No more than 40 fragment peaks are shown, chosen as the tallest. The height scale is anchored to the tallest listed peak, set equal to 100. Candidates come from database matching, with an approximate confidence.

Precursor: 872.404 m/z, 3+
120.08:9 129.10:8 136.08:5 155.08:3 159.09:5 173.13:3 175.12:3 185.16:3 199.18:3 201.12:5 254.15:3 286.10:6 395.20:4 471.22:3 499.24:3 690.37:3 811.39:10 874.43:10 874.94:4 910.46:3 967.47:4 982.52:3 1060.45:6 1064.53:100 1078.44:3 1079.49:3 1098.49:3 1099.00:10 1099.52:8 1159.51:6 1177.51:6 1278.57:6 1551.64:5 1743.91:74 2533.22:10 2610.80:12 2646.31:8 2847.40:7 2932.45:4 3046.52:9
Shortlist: {"DVNHFFSGSSVTDSAPGVFESVSSR": "90%"}
Modified residues: none; Elemental formula: C113H167N31O41; Matched intensity: 46%; Bond coverage: 8 of 24; Measured neutral mass: 2614.190 Da
Assigned peaks:
- 1064.53: y10
- 811.39: y7
- 120.08: imm F
- 1177.51: b11
- 1060.45: b10-H2O
- 1159.51: b11-H2O
- 1278.57: b12
- 1551.64: b15
- 201.12: internal VT
- 967.47: y9
- 155.08: internal PG
- 910.46: y8
- 175.12: y1
- 173.13: internal VT-CO
- 1078.44: b10
- 254.15: internal PGV

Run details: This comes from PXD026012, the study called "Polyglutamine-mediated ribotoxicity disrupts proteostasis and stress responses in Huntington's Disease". Species in the dataset: Homo sapiens and Mus musculus. Sample details: method: HCD, Orbitrap MS/MS peak list (MaxQuant). Cleaved with trypsin. The peak lists were processed by MaxQuant, which moves fragments of known charge to their 1+ m/z.